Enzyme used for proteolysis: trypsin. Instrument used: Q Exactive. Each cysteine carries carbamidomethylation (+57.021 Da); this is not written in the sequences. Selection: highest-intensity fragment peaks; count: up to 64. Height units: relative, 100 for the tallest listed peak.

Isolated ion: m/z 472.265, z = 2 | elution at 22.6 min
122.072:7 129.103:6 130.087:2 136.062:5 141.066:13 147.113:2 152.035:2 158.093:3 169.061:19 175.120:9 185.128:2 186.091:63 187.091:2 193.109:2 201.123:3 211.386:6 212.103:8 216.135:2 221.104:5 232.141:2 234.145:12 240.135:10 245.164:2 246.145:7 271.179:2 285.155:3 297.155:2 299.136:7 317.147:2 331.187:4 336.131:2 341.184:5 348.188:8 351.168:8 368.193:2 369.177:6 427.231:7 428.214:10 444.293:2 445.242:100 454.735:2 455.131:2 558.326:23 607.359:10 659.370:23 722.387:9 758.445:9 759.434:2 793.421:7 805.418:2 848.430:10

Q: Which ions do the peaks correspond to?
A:
| m/z | ion |
|---|---|
| 147.113 | y1 |
| 234.145 | y2 |
| 348.188 | y3 |
| 445.242 | y4 |
| 558.326 | y5 |
| 659.370 | y6 |
| 758.445 | y7 |
| 285.155 | b3 |
| 129.103 | y1-H2O |
| 130.087 | y1-NH3 |
| 216.135 | y2-H2O |
| 427.231 | y4-H2O |
| 428.214 | y4-NH3 |
| 169.061 | b2-NH3 |
| 368.193 | b4-H2O |
| 369.177 | b4-NH3 |
| 158.093 | a2 |
| 201.123 | internal VT |
| 212.103 | internal PN |
| 299.136 | internal PNS |

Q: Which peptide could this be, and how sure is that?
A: ANVTIPNSK
Confidence: 0.99

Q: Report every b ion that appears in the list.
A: b3.

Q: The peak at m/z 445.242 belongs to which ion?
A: The ion y4 gives the peak at m/z 445.242; it corresponds to the last 4 residues (PNSK), charge 1+.

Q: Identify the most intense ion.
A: It is y4 at m/z 445.242: the last 4 residues (PNSK), charge 1+.